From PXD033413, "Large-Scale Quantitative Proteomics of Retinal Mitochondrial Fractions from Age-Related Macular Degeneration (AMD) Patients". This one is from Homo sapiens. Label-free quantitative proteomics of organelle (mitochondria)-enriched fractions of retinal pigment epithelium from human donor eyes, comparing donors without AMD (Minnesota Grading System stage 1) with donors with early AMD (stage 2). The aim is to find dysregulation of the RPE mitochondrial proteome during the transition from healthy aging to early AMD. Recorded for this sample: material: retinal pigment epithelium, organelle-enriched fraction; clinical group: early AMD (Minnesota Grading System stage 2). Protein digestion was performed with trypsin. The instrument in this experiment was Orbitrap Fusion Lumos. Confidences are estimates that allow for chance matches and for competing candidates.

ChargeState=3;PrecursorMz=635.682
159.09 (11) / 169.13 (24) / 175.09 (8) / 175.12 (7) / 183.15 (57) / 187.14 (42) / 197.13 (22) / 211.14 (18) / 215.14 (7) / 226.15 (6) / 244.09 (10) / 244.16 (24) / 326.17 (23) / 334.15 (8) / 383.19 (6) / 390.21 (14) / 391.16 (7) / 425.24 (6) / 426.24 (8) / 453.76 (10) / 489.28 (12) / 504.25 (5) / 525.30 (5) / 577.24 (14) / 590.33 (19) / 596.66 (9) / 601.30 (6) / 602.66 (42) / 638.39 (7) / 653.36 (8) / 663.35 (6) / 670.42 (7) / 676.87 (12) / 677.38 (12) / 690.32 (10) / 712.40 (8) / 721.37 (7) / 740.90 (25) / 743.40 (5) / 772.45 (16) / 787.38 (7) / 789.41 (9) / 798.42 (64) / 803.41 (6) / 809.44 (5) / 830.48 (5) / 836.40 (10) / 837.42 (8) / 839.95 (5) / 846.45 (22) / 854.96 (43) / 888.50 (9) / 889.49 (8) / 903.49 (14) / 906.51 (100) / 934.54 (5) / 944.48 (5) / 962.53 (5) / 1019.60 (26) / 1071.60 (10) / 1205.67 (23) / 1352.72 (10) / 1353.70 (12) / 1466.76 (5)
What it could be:
1. VPLDGAFWIPRPPAGSPK (firm)
Modifications: none
Chemical formula: C91H137N23O22
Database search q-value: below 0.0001
Protein match: Interferon-induced transmembrane protein 10 (IFITM10, A6NMD0)
Residues: 54-71
Precursor neutral mass: 1904.024 Da
Order taken from the database: P10-R11, P12-S16, P17-K18
Peak identities:
159.09 (11) "W immonium" / 169.13 (24) "a2" / 175.09 (8) "none" / 175.12 (7) "none" / 183.15 (57) "int. PL-CO" / 187.14 (42) "none" / 197.13 (22) "b2" / 211.14 (18) "int. PL" / 215.14 (7) "none" / 226.15 (6) "y2-H2O" / 244.09 (10) "int. DGA" / 244.16 (24) "y2" / 326.17 (23) "int. PLD" / 334.15 (8) "int. FW" / 383.19 (6) "int. PLDG" / 390.21 (14) "none" / 391.16 (7) "int. DGAF" / 425.24 (6) "b4" / 426.24 (8) "none" / 453.76 (10) "y9^2" / 489.28 (12) "none" / 504.25 (5) "none" / 525.30 (5) "none" / 577.24 (14) "none" / 590.33 (19) "none" / 596.66 (9) "none" / 601.30 (6) "int. PLDGAF" / 602.66 (42) "y17^3" / 638.39 (7) "none" / 653.36 (8) "y7" / 663.35 (6) "none" / 670.42 (7) "none" / 676.87 (12) "y12^2" / 677.38 (12) "y12^2+i" / 690.32 (10) "none" / 712.40 (8) "y13^2" / 721.37 (7) "none" / 740.90 (25) "y14^2" / 743.40 (5) "none" / 772.45 (16) "none" / 787.38 (7) "none" / 789.41 (9) "y15-H2O^2" / 798.42 (64) "y15^2" / 803.41 (6) "none" / 809.44 (5) "none" / 830.48 (5) "none" / 836.40 (10) "none" / 837.42 (8) "none" / 839.95 (5) "none" / 846.45 (22) "y16-NH3^2" / 854.96 (43) "y16^2" / 888.50 (9) "y9-H2O" / 889.49 (8) "y9-NH3" / 903.49 (14) "y17^2" / 906.51 (100) "y9" / 934.54 (5) "none" / 944.48 (5) "none" / 962.53 (5) "none" / 1019.60 (26) "y10" / 1071.60 (10) "none" / 1205.67 (23) "y11" / 1352.72 (10) "none" / 1353.70 (12) "none" / 1466.76 (5) "none"